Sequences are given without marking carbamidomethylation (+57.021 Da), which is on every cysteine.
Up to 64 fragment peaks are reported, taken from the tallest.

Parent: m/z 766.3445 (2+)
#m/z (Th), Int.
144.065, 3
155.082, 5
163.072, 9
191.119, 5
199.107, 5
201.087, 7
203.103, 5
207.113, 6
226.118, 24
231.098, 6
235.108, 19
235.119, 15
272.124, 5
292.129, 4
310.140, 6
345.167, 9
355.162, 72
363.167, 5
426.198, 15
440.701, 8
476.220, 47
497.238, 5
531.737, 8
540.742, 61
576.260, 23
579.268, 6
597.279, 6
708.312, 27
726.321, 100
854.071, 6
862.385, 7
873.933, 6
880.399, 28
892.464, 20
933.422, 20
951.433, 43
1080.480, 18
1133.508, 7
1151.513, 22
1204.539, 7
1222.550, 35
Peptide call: HPQYAEPGAEAAFSG, 99%
Mods: none
Monoisotopic mass: 1530.6739 Da
Error: +0.3 ppm
Order not fixed by the main ion series: H1-P2, Q3-A5, P7-G8, S14-G15
Fragment assignments: y2 163.072 | y3 310.140 | b2 235.119 | b5 597.279 | b6 726.321 | b8 880.399 | b8 2+ 440.701 | b9 951.433 | b9 2+ 476.220 | b10 1080.480 | b10 2+ 540.742 | b11 1151.513 | b11 2+ 576.260 | b12 1222.550 | y3-H2O 292.129 | y4-H2O 363.167 | b3-H2O 345.167 | b5-H2O 579.268 | b6-H2O 708.312 | b8-H2O 862.385 | b9-H2O 933.422 | b10-H2O 2+ 531.737 | b11-H2O 1133.508 | b12-H2O 1204.539 | internal-PG 155.082 | internal-AE 201.087 | internal-YA-CO 207.113 | internal-PQ 226.118 | internal-YA 235.108 | internal-AEA 272.124 | internal-AEPG 355.162 | internal-PGAEA 426.198 | internal-PGAEAA 497.238

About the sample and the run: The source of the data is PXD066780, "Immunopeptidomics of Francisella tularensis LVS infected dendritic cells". The peptides under study were measured in the absence of a protease digestion step. Tandem mass spectra were obtained on Q Exactive.